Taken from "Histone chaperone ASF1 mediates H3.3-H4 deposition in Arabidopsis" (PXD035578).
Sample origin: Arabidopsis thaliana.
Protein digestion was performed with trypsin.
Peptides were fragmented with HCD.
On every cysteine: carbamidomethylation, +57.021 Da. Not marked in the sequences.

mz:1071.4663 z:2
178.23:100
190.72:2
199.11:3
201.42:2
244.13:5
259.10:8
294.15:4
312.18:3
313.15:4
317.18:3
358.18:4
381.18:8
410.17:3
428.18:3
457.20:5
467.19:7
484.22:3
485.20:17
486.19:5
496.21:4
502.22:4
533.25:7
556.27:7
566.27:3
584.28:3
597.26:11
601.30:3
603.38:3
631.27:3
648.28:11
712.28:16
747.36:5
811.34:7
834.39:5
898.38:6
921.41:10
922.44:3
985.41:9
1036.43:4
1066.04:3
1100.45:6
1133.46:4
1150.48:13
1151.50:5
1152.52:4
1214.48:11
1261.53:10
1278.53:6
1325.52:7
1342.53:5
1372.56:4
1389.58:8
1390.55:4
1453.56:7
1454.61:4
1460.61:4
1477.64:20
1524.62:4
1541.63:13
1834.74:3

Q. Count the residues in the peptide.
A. Residue count: 21.

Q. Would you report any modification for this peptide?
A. Yes. Mods: oxidation on M20.

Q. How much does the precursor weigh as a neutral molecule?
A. 2140.918 Da [(m/z − 1.00728) × 2].

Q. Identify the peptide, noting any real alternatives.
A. SGVSNGVAQQNDSSVDTDSM(+15.99)K (0.99)

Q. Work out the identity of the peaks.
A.
y2	294.15
y3	381.18
y4	496.21
y5	597.26
y6	712.28
y7	811.34
y8	898.38
y9	985.41
y10	1100.45
y11	1214.48
y12	1342.53
y14	1541.63
b3	244.13
b6	502.22
b7	601.30
y3-CH4SO	317.18
y5-CH4SO	533.25
y6-CH4SO	648.28
y7-CH4SO	747.36
y8-CH4SO	834.39
y9-CH4SO	921.41
y11-CH4SO	1150.48
y12-NH3	1325.52
y13-NH3	1453.56
y14-CH4SO	1477.64
y14-NH3	1524.62
b4-H2O	313.15
b5-NH3	428.18
b6-H2O	484.22
b6-NH3	485.20
int(SNG)	259.10
int(QQND)	486.19